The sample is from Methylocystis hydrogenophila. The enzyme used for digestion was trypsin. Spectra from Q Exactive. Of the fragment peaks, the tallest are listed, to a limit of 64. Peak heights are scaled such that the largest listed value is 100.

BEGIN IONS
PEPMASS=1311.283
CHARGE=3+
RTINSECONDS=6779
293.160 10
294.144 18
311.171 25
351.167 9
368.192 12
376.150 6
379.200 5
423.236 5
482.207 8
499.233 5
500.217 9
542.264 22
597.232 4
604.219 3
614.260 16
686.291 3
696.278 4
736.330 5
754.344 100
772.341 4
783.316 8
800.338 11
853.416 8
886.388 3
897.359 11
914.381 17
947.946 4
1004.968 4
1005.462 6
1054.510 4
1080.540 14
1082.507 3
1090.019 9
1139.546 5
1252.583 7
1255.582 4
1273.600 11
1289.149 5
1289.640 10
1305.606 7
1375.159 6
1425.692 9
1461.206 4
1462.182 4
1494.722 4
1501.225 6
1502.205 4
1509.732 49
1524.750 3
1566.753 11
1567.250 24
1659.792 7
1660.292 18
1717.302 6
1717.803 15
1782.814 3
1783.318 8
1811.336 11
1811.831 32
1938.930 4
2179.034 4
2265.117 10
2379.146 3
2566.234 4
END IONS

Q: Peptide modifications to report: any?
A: No, none to report.

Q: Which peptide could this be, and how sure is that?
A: NPVGMDWNPATGDLWVAVNERDEIGDNLVPDYMTK (very high)

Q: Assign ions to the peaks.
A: 379.200: y3 | 542.264: y4 | 754.344: y6 | 853.416: y7 | 1080.540: y9 | 1252.583: y11 | 1494.722: y13 | 947.946: y16++ | 1004.968: y17++ | 1054.510: y18++ | 2179.034: y19 | 1090.019: y19++ | 1139.546: y20++ | 1375.159: y24++ | 1425.692: y25++ | 1461.206: y26++ | 1509.732: y27++ | 1566.753: y28++ | 1659.792: y29++ | 1717.302: y30++ | 1782.814: y31++ | 1811.336: y32++ | 311.171: b3 | 368.192: b4 | 499.233: b5 | 614.260: b6 | 800.338: b7 | 914.381: b8 | 736.330: y6-H2O | 1501.225: y27-NH3++ | 293.160: b3-H2O | 294.144: b3-NH3 | 351.167: b4-NH3 | 482.207: b5-NH3 | 597.232: b6-NH3 | 783.316: b7-NH3 | 897.359: b8-NH3 | 772.341: a7 | 886.388: a8 | 1305.606: precursor-NH3+++ | 376.150: int(PDY) | 500.217: int(PVGMD) | 1005.462: y17++ M+1 | 1567.250: y28++ M+1 | 1660.292: y29++ M+1 | 1717.803: y30++ M+1 | 1783.318: y31++ M+1 | 1811.831: y32++ M+1

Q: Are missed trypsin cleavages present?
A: Yes; the enzyme missed 1, after R21.

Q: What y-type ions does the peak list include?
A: y3, y4, y6, y7, y9, y11, y13, y16, y17, y18, y19, y20, y24, y25, y26, y27, y28, y29, y30, y31 and y32.

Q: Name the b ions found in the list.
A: b3, b4, b5, b6, b7 and b8.